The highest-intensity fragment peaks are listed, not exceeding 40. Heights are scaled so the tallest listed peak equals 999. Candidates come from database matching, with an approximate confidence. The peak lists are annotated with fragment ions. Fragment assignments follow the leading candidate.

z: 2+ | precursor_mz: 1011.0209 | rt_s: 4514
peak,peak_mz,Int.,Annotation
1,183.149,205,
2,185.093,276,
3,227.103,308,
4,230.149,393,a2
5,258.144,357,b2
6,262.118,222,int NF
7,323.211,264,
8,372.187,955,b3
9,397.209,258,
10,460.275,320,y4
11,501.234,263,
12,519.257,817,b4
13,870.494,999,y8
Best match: (+57.02)-SLNFLDFEQPIAELEAK (toss-up)

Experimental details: The digestion used trypsin. Mass spectrometer Q Exactive HF, fragmentation HCD.